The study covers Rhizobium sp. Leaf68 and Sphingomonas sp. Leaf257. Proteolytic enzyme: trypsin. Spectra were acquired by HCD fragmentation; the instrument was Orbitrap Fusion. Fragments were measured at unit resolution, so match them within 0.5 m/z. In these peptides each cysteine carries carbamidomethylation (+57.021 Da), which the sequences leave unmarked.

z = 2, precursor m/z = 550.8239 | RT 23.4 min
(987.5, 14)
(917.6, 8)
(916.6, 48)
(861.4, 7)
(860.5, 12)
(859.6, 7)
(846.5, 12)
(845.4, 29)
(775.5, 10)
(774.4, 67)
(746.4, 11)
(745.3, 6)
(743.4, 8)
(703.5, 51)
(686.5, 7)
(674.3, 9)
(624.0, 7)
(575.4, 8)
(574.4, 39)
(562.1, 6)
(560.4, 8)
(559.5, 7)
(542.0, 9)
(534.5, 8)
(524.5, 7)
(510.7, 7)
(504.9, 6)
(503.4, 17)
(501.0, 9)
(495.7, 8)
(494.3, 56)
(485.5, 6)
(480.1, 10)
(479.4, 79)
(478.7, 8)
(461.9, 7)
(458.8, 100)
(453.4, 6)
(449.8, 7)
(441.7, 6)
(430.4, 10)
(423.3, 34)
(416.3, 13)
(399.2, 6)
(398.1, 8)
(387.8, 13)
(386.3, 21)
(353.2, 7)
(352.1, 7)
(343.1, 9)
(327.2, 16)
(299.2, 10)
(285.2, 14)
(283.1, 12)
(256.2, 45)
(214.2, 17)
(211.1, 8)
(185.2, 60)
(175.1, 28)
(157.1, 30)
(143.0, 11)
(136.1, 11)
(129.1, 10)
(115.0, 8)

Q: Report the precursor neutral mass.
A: Applying (m/z − 1.00728) × 2 yields 1099.633 Da.

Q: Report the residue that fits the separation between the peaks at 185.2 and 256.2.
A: gap=71.0; residue=alanine (A); residue mass=71.0

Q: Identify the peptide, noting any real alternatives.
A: IAAAAEASLKR (prob. 99%)

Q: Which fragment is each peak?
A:
175.1,y1 +R
416.3,y3 +LK
503.4,y4 +S
574.4,y5 +A
703.5,y6 +E
352.1,y6++
774.4,y7 +A
387.8,y7++
845.4,y8 +A
423.3,y8++
916.6,y9 +A
458.8,y9++
987.5,y10 +A
494.3,y10++
185.2,b2 +IA
256.2,b3 +A
327.2,b4 +A
285.2,y2-H2O
686.5,y6-NH3
449.8,y9-H2O++
299.2,a4
157.1,a2 or y1-H2O
398.1,b5 or y3-H2O
542.0,precursor-H2O++
575.4,y5 M+1
775.5,y7 M+1
846.5,y8 M+1
917.6,y9 M+1